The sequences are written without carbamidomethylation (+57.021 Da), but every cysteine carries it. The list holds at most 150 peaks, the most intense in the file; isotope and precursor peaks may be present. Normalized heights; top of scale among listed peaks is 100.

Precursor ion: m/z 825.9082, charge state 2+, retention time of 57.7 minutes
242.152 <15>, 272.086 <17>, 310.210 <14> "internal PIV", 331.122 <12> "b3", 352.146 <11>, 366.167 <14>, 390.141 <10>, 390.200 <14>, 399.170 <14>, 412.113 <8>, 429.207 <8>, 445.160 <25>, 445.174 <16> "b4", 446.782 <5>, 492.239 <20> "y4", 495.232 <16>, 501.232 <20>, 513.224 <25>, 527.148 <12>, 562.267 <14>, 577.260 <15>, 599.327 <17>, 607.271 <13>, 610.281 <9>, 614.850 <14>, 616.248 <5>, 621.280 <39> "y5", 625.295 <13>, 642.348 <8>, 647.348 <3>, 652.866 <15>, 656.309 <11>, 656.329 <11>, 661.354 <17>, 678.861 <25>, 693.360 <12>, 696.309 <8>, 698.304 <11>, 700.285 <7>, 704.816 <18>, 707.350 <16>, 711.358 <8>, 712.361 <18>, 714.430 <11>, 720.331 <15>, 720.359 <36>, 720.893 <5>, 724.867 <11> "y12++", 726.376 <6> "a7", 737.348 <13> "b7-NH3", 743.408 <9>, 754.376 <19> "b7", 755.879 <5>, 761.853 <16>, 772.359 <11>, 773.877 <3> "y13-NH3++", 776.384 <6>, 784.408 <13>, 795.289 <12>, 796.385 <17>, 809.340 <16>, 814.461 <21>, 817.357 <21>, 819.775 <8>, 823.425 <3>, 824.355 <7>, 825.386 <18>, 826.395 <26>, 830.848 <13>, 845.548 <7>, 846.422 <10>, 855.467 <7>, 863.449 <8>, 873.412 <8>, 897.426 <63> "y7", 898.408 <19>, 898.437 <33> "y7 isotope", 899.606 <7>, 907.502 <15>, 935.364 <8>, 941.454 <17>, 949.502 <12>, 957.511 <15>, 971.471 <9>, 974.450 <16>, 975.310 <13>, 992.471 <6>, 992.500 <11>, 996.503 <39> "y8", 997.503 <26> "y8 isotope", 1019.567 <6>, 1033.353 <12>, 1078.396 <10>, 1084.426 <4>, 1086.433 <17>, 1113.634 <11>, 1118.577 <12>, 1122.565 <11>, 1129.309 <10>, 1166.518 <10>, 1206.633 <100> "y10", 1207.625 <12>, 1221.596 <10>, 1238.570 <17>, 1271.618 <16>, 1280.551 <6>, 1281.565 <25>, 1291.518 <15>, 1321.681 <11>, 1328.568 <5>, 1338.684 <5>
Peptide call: SDQNPIVYIEDTTR (confidence 99%)
PTMs: none
Mass error: +7.4 ppm
Explained intensity: 26%
Backbone bonds with an ion: 7 of 13
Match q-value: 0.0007
Observed mass: 1649.802 Da
Residues the ladder does not order: S1-D2, P5-I6, Y8-I9, D11-R14

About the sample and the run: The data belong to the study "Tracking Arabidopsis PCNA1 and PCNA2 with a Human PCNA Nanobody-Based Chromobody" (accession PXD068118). Derived from Arabidopsis thaliana. Conditions of this sample: material: flower buds; treatment: pull-down with RFP-Trap; extract: formaldehyde cross-linked RFP-Trap immunoprecipitate. Proteins were subjected to digestion with trypsin. Acquisition instrument: timsTOF Pro 2.